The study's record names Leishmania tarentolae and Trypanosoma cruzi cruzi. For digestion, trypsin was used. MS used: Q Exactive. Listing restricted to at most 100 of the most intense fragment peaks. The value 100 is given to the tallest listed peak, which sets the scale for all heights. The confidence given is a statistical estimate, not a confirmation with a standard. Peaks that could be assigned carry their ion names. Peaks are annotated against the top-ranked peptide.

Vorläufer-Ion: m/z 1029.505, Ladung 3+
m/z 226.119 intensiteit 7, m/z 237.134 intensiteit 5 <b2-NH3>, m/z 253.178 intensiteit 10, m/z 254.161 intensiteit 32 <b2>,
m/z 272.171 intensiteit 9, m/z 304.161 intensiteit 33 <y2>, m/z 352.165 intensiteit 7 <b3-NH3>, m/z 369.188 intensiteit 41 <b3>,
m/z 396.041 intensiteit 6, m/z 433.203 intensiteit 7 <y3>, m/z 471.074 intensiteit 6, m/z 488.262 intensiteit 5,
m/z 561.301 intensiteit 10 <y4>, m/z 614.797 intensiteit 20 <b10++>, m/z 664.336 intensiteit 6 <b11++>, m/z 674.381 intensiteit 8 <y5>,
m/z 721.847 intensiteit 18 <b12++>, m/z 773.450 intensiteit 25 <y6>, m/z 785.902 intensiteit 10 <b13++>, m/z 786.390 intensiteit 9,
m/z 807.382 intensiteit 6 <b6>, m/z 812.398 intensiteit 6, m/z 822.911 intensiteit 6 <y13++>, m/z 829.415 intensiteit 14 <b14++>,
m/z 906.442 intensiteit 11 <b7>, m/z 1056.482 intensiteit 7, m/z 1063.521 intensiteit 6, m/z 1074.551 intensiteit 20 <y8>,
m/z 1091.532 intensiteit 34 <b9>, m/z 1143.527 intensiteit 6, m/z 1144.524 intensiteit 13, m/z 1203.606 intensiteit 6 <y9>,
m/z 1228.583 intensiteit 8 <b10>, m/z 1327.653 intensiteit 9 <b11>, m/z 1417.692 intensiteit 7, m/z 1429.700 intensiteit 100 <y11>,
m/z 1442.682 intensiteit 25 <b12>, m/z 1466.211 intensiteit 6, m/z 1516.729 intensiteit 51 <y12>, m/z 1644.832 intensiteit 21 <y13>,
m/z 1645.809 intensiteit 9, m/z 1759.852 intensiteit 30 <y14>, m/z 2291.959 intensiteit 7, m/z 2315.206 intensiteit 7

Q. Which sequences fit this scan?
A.
1. RPDFYQVGQHVDKSPEEWDVIKEER - 0.99